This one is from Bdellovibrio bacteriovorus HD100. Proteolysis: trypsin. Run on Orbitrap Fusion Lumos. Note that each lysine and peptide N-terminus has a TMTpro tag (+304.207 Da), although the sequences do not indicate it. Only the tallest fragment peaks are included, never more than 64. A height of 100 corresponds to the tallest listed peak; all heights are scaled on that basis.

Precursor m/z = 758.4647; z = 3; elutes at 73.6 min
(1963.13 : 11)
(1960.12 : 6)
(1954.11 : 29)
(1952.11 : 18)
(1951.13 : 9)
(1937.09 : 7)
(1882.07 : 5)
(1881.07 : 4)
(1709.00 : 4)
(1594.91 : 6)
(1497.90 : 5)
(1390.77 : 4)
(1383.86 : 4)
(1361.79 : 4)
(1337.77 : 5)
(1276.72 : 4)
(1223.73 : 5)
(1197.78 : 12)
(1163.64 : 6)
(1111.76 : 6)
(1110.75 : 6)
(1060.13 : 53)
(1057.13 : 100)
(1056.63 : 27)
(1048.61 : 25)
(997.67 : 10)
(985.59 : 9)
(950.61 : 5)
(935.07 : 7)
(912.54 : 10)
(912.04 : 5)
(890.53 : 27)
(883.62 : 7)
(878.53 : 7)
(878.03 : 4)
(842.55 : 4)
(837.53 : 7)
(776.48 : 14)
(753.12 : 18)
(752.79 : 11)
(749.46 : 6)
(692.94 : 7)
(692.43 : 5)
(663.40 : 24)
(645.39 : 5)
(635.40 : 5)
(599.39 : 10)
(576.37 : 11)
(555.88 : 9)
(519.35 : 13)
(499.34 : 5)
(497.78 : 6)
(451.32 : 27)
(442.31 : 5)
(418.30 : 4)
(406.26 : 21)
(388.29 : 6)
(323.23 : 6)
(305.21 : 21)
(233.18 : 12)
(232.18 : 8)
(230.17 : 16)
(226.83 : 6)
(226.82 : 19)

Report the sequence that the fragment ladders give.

The precursor sits at m/z 758.4647 with charge 3+, so the neutral mass is 2272.372 Da.

In the y series, reading runs from the C-terminus and begins at water plus a proton (19.018):
y1 451.32: +432.30 = K(+304.21)
y2 883.62: +432.30 = K(+304.21)
y3 997.67: +114.05 = N
y4 1110.75: +113.08 = L/I
y5 1197.78: +87.03 = S
y6 1383.86: +186.08 = W
y7 1497.90: +114.04 = N
From: last y ion; to: whole peptide (MH+); difference: 775.48 = unidentified residues

b series read N-terminus first; origin at a proton (1.007):
b1 406.26: +405.25 = T with the terminal +304.21
b2 519.35: +113.09 = L/I
b3 576.37: +57.02 = G
b4 663.40: +87.03 = S
b5 776.48: +113.08 = L/I
b6 890.53: +114.05 = N
b8 1163.64: +273.11 = a gap, perhaps S + W
b9 1276.72: +113.08 = L/I
b10 1390.77: +114.05 = N
Spacing between the final b ion and MH+ minus water: 864.60 = maybe K(+304.21) + K(+304.21)

The peptide in the match is TLGSINWSLNKK, at 2272.372 Da by calculation. Telling L from I takes more than these masses.

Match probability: 0.99
Annotated peaks:
305.21 intact tag
406.26 b1
442.31 y2^2+
451.32 y1
499.34 y3^2+
519.35 b2
555.88 y4^2+
576.37 b3
599.39 y5^2+
635.40 a4
645.39 b4-H2O
663.40 b4
692.43 y6^2+
692.94 y6^2+ M+1
749.46 y7^2+
752.79 parent-NH3^3+
753.12 parent-NH3^3+ M+1
776.48 b5
878.03 y10^2+
878.53 y10^2+ M+1
883.62 y2
890.53 b6
912.04 b11^2+
912.54 b11^2+ M+1
997.67 y3
1110.75 y4
1111.76 y4 M+1
1163.64 b8
1197.78 y5
1276.72 b9
1383.86 y6
1390.77 b10
1497.90 y7